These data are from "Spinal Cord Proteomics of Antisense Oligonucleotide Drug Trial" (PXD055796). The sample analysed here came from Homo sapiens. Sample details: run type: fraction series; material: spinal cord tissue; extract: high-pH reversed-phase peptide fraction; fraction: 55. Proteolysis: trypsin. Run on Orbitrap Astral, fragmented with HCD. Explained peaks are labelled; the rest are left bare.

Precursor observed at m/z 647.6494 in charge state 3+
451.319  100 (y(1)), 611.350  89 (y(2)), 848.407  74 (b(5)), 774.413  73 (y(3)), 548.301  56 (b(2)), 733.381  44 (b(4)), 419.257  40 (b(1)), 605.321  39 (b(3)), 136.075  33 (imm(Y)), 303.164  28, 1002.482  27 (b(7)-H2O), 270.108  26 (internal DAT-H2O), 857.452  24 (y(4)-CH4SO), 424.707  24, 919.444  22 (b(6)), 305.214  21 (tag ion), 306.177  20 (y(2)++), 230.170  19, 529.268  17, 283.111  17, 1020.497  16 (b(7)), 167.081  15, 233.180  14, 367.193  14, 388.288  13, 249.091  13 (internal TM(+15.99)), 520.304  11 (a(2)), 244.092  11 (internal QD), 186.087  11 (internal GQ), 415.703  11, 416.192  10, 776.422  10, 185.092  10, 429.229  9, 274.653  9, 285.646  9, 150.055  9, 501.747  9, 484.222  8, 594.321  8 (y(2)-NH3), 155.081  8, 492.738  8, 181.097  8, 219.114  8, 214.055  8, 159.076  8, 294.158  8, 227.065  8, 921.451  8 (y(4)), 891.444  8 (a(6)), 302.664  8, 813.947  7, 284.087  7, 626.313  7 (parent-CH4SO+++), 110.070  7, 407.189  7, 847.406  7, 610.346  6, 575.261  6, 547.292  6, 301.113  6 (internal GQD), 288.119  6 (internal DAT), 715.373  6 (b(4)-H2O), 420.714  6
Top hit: (+304.21)-NEGQDATM(+15.99)YC(+57.02)K(+304.21)
Chance of being right: 99%
PTMs: a TMTpro tag on the N-terminus, oxidation on M8, carbamidomethylation on C10 and a TMTpro tag on K11 | Monoisotopic mass: 1939.9265 Da | Precursor error: -0.1 ppm | Explained intensity: 67% | Backbone bonds with an ion: 10 of 10 | Source protein: Neuroplastin (NPTN, Q9Y639) | Protein positions: 250-260 | Precursor neutral mass: 1939.926 Da | Residues the ladder does not order: none